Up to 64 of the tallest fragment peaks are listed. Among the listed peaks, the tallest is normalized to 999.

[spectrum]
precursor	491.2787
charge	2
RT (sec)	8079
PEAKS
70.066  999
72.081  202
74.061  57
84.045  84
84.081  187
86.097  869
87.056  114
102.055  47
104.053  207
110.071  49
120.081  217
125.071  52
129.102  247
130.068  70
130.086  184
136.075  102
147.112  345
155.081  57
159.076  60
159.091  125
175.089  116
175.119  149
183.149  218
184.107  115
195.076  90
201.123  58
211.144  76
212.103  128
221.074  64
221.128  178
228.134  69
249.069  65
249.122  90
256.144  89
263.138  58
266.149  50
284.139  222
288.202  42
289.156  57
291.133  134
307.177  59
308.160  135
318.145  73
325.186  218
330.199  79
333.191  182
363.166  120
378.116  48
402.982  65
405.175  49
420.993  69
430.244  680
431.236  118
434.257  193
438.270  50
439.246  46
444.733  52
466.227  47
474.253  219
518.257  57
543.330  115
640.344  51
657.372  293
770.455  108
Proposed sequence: NPLNLPWK
Estimated confidence: confident
Elemental formula: C47H72N12O11 | Theoretical neutral mass: 980.5444 Da | Explained intensity: 65% | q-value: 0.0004 | Protein: Glyceraldehyde-3-phosphate dehydrogenase (Osc7112_4898, K9VMK4) | Position in protein: 81-88 | Stretches of unproven order: none
Ion assignments: imm P = 70.066, imm K-NH3 = 84.081, imm L/I = 86.097, a1 = 87.056, y1-H2O = 129.102, y1-NH3 = 130.086, y1 = 147.112, imm W = 159.091, PL-CO internal = 183.149, a2 = 184.107, b2-NH3 = 195.076, PL internal = 211.144, b2 = 212.103, LN internal = 228.134, PW-CO internal = 256.144, PW internal = 284.139, b3-H2O = 307.177, b3-NH3 = 308.160, b3 = 325.186, y2 = 333.191, y3 = 430.244, y7^2 = 434.257, PLNL internal = 438.270, y4 = 543.330, y5-NH3 = 640.344, y5 = 657.372, y6 = 770.455

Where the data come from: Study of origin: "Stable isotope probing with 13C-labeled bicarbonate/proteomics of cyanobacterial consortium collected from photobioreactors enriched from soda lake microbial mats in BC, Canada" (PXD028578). In terms of species, the sample is from Phormidium sp. OSCR. Sample conditions: material: cell pellet; treatment: 13C-bicarbonate (2% 13C); setting: stirred photobioreactor, 16:8 h light:dark. Protease: trypsin. Acquisition: HCD on Q Exactive.